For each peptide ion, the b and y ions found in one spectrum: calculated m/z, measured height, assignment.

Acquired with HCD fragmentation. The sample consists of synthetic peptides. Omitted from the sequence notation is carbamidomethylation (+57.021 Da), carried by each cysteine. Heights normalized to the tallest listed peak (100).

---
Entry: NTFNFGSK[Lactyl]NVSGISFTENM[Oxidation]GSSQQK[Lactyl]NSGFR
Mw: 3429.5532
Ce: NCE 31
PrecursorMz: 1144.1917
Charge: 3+
peaks:
  175.119: 88  # y1
  216.098: 73  # b2
  322.187: 32  # y2
  363.166: 20  # b3
  379.209: 74  # y3
  466.241: 94  # y4
  477.209: 25  # b4
  580.284: 100  # y5
  591.283: 4  # b10²⁺
  624.278: 38  # b5
  634.305: 3  # y11²⁺
  681.299: 4  # b6
  707.823: 13  # y12²⁺
  763.368: 3  # b14²⁺
  764.844: 34  # y13²⁺
  780.400: 85  # y6
  829.365: 6  # y14²⁺
  879.889: 27  # y15²⁺
  908.458: 62  # y7
  953.423: 50  # y16²⁺
  968.447: 4  # b8
  996.939: 18  # y17²⁺
  1036.517: 33  # y8
  1053.481: 12  # y18²⁺
  1081.992: 3  # y19²⁺
  1082.486: 18  # b19²⁺
  1082.490: 18  # b9
  1123.549: 69  # y9
  1125.508: 5  # y20²⁺
  1154.513: 7  # b21²⁺
  1175.042: 5  # y21²⁺
  1210.581: 35  # y10
  1232.064: 36  # y22²⁺
  1267.603: 49  # y11
  1268.591: 54  # b11
  1325.612: 6  # b12
  1326.088: 4  # b24²⁺
  1426.146: 1  # b25²⁺
  1438.696: 8  # b13
  1526.683: 11  # b27²⁺
  1528.681: 9  # y13
  1657.724: 8  # y14
  1758.771: 6  # y15
  1773.844: 2  # b16
  1992.872: 4  # y17

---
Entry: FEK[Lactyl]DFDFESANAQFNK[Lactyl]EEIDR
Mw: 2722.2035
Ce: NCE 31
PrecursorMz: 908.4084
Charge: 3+
peaks:
  175.119: 99  # y1
  239.121: 1  # b3²⁺
  277.118: 32  # b2
  290.146: 53  # y2
  370.169: 3  # b5²⁺
  403.230: 56  # y3
  427.682: 6  # b6²⁺
  477.234: 56  # b3
  532.273: 29  # y4
  561.775: 6  # y8²⁺
  565.737: 8  # b8²⁺
  592.261: 42  # b4
  609.253: 4  # b9²⁺
  661.315: 56  # y5
  661.323: 56  # y10²⁺
  701.794: 5  # b11²⁺
  737.312: 9  # b12²⁺
  739.330: 22  # b5
  854.357: 59  # b6
  861.431: 36  # y6
  935.434: 1  # y15²⁺
  975.474: 85  # y7
  1001.425: 12  # b7
  1066.482: 5  # y17²⁺
  1122.543: 100  # y8
  1130.468: 5  # b8
  1224.053: 2  # y19²⁺
  1250.601: 48  # y9
  1321.638: 31  # y10
  1435.681: 23  # y11
  1473.617: 3  # b12
  1506.718: 1  # y12
  1593.750: 4  # y13

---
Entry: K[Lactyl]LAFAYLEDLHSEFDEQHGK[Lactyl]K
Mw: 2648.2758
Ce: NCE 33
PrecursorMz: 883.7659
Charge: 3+
peaks:
  147.113: 55  # y1
  314.207: 70  # b2
  347.229: 19  # y2
  385.245: 100  # b3
  404.250: 34  # y3
  541.309: 30  # y4
  707.323: 28  # y11²⁺
  763.865: 17  # y12²⁺
  798.410: 29  # y6
  821.379: 19  # y13²⁺
  913.437: 14  # y7
  942.442: 30  # y15²⁺
  1023.974: 32  # y16²⁺
  1059.492: 32  # y17²⁺
  1060.506: 37  # y8
  1133.027: 43  # y18²⁺
  1168.545: 76  # y19²⁺
  1189.548: 27  # y9
  1225.087: 21  # y20²⁺
  1276.580: 89  # y10
  1413.639: 45  # y11
  1526.723: 17  # y12
  1641.750: 11  # y13